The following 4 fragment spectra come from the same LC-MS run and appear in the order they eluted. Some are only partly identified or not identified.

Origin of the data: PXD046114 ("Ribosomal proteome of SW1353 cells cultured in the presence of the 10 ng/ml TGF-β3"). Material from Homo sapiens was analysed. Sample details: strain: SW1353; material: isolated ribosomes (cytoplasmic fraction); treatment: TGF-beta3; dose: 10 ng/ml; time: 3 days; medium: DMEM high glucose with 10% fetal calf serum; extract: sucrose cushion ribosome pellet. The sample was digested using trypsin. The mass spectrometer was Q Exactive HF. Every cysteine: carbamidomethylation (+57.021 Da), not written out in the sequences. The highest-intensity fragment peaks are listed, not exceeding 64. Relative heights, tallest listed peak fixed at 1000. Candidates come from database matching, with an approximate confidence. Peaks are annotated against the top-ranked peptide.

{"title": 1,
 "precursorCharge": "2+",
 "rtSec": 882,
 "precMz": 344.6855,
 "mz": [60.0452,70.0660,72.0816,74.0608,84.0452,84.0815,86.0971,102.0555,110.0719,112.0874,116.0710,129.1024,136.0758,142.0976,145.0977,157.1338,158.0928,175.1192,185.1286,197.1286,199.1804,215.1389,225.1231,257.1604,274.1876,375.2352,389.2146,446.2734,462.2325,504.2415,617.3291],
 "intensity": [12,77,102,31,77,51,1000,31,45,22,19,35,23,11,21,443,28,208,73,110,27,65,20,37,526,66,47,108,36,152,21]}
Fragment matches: 504.2415 is y5; 185.1286 is b2 +IA; 129.1024 is y1-H2O; 157.1338 is a2; 84.0815 is K-NH3 immonium; 86.0971 is L/I immonium
Sequence: IAGDANK (toss-up)
Precursor neutral mass: 687.356 Da

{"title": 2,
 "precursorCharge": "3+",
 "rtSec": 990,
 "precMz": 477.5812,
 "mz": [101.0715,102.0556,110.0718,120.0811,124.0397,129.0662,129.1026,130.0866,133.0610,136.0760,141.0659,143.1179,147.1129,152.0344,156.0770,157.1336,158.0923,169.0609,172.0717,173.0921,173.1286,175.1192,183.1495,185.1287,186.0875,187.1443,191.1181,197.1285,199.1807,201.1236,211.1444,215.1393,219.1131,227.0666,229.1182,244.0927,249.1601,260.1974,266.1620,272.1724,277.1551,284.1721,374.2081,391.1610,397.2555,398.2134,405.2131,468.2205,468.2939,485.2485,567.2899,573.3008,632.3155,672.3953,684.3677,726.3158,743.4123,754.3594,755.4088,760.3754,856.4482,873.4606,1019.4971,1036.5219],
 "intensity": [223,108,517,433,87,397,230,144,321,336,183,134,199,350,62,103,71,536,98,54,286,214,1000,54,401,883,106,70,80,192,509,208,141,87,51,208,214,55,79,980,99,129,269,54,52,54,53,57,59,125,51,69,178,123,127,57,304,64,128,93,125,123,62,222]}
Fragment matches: 147.1129 is y1 +K; 260.1974 is y2 +L; 397.2555 is y3 +H; 468.2939 is y4 +A; 684.3677 is y6 +SE; 755.4088 is y7 +A; 856.4482 is y8 +T; 244.0927 is b2 +DQ; 391.1610 is b3 +F; 129.1026 is y1-H2O; 130.0866 is y1-NH3; 227.0666 is b2-NH3; 101.0715 is Q immonium; 102.0556 is E immonium; 110.0718 is H immonium; 120.0811 is F immonium
Sequence: DQFALTASEAHLK (near certain)
PTMs: none
Share of listed intensity explained: 21%
Bonds covered: 9 of 12
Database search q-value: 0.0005
Precursor neutral mass: 1429.722 Da

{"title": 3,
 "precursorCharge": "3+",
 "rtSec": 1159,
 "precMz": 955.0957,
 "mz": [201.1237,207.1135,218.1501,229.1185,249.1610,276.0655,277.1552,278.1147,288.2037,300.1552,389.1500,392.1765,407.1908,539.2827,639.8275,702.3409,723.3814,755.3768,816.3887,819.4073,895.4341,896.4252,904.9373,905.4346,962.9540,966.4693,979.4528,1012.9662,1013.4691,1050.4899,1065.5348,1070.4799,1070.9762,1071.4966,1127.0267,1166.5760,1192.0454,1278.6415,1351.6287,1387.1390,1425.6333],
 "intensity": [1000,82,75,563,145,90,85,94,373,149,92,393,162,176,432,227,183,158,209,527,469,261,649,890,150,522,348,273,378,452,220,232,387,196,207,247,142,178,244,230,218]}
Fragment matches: 218.1501 is y2 +AK; 539.2827 is y5 +FSS; 702.3409 is y6 +Y; 816.3887 is y7 +N; 979.4528 is y8 +Y; 1050.4899 is y9 +A; 201.1237 is b2 +LS; 389.1500 is ICD internal
Sequence: LSEAESSDSSVSFICDVAYNYFSSAK (very likely)
PTMs: only the fixed ones
Share of listed intensity explained: 21%
Bonds covered: 7 of 25
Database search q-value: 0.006
Precursor neutral mass: 2862.265 Da

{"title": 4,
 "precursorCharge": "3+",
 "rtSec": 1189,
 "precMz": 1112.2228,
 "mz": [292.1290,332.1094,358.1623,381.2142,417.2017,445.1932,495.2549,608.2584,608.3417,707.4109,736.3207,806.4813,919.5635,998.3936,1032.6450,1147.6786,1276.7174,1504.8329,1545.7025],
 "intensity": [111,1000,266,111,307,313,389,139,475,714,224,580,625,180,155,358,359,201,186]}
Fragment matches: 381.2142 is y3 +SFK; 495.2549 is y4 +N; 608.3417 is y5 +L; 707.4109 is y6 +V; 806.4813 is y7 +V; 919.5635 is y8 +I; 1032.6450 is y9 +I; 1147.6786 is y10 +D; 1276.7174 is y11 +E; 1504.8329 is y13 +DL; 332.1094 is b3 +SED; 445.1932 is b4 +I; 608.2584 is b5 +Y; 736.3207 is b6 +Q; 417.2017 is a4; 292.1290 is YQ internal; 358.1623 is EDI internal
Sequence: SEDIYQIVGHEGTDSQADLEDIIVVLNSFK (very likely)
PTMs: none
Share of listed intensity explained: 95%
Bonds covered: 14 of 29
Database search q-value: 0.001
Precursor neutral mass: 3333.647 Da